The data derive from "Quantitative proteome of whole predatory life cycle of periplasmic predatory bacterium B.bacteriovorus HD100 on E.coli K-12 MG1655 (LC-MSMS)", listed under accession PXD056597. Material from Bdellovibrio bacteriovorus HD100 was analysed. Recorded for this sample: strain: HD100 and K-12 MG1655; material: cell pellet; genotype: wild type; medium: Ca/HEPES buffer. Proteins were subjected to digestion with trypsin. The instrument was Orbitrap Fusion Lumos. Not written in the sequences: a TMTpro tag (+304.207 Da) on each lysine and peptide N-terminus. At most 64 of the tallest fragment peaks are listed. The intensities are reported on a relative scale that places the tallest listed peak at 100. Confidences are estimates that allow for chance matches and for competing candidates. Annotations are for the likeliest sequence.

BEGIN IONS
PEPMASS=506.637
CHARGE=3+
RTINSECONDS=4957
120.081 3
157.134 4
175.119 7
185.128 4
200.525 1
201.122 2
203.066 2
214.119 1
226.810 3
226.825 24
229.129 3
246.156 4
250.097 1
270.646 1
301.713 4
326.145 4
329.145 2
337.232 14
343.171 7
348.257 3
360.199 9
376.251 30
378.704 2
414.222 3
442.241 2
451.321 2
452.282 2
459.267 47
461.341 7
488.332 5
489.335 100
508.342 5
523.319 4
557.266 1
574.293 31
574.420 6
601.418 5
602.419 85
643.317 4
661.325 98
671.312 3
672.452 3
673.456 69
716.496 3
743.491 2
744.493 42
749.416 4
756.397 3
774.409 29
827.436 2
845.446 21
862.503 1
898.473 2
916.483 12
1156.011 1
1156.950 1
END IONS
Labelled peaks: {"157.134": "IA-CO internal", "175.119": "y1", "185.128": "IA internal", "201.122": "LS internal", "203.066": "SD internal", "214.119": "VN internal", "229.129": "y2-NH3", "246.156": "y2", "329.145": "DVN internal", "343.171": "y3-NH3", "348.257": "a1", "360.199": "y3", "376.251": "b1", "378.704": "y7-H2O 2+", "414.222": "y8-H2O 2+", "442.241": "y4-NH3", "459.267": "y4", "461.341": "a2", "489.335": "b2", "557.266": "y5-NH3", "574.293": "y5", "574.420": "a3", "602.419": "b3", "643.317": "y6-H2O", "661.325": "y6", "673.456": "b4", "716.496": "a5", "744.493": "b5", "756.397": "y7-H2O", "774.409": "y7", "827.436": "y8-H2O", "845.446": "y8", "898.473": "y9-H2O", "916.483": "y9"}
Peptide call: ALIAALSDVNAR (99%)
Monoisotopic mass: 1516.8898 Da
Intensity explained: 87%
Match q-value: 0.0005
Protein's organism: Bdellovibrio bacteriovorus
Precursor neutral mass: 1516.889 Da